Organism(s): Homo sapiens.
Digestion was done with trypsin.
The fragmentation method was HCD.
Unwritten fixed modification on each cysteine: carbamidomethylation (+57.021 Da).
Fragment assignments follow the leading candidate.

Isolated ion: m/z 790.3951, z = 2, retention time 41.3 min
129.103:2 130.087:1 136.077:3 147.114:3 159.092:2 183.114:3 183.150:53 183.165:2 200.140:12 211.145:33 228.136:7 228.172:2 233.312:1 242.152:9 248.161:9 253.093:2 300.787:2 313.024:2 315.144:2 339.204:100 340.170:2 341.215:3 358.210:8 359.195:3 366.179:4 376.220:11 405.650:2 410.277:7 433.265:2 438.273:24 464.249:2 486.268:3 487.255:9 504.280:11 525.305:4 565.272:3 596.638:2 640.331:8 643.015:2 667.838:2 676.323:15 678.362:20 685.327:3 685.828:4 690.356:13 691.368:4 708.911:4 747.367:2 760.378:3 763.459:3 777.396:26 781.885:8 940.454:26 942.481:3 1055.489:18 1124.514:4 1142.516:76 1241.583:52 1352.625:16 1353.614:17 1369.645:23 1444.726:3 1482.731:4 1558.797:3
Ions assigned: 129.103 is y1-H2O, 130.087 is y1-NH3, 136.077 is imm(Y), 147.114 is y1, 159.092 is imm(W), 183.150 is a2, 200.140 is internal-QV-CO, 211.145 is b2, 228.136 is internal-QV, 242.152 is internal-LQ, 248.161 is y2, 315.144 is internal-WQ, 339.204 is b3, 358.210 is y3-H2O, 359.195 is y3-NH3, 376.220 is y3, 410.277 is a4, 438.273 is b4, 486.268 is y4-H2O, 487.255 is y4-NH3, 504.280 is y4, 525.305 is b5, 640.331 is b6, 676.323 is y11-H2O(2+), 685.327 is y11(2+), 685.828 is y11(2+) iso1, 690.356 is y5, 777.396 is y6, 781.885 is parent-NH3(2+), 940.454 is y7, 1055.489 is y8, 1124.514 is y9-H2O, 1142.516 is y9, 1241.583 is y10, 1352.625 is y11-NH3, 1369.645 is y11, 1482.731 is y12
Best hit: PLQVSDYSWQQTK
Match confidence: firm
Modifications: none; Formula: C71H106N18O23; Theoretical neutral mass: 1578.7678 Da; Share of listed intensity explained: 86%; Protein: Dynein axonemal assembly factor 4 (DNAAF4, Q8WXU2); Location: 2-14; Stretches of unproven order: none